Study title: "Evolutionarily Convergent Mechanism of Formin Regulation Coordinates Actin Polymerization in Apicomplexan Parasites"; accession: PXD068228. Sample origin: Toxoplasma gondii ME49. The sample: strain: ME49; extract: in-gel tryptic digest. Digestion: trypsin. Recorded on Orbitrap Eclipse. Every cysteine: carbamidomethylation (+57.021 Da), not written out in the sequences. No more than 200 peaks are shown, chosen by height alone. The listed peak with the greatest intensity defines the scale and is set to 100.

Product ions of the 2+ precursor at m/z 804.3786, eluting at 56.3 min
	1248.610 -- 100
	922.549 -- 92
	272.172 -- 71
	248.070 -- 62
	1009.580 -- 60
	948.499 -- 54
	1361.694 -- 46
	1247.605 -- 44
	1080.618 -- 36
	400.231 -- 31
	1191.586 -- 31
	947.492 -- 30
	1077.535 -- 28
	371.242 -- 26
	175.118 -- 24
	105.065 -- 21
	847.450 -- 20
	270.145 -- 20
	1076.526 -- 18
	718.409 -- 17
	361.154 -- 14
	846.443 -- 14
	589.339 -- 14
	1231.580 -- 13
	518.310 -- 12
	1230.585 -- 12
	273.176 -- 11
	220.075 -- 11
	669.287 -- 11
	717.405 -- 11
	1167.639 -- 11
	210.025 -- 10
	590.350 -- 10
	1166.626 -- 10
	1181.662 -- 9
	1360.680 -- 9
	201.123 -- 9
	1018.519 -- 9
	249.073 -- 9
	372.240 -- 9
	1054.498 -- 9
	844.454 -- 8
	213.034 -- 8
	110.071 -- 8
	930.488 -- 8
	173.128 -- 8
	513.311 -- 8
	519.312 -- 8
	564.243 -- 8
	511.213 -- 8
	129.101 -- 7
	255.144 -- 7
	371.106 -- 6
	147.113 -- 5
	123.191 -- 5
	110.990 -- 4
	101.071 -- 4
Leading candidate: SCLGNETEQAFVPR (0.99)
Elemental formula: C67H106N20O24S
Monoisotopic mass: 1606.7410 Da
Precursor mass error: +1.1 ppm
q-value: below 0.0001
Precursor neutral mass: 1606.743 Da
Residues whose order the peaks leave open: S1-C2, G4-N5
Fragment matches:
272.172 → y2
248.070 → b2
1247.605 → y11
947.492 → y8
371.242 → y3
175.118 → y1
1076.526 → y9
361.154 → b3
846.443 → y7
589.339 → y5
1231.580 → y11-NH3 iso1
518.310 → y4
1230.585 → y11-NH3
273.176 → y2 iso1
220.075 → a2
717.405 → y6
1360.680 → y12
249.073 → b2 iso1
519.312 → y4 iso1
255.144 → y2-NH3
101.071 → Q immonium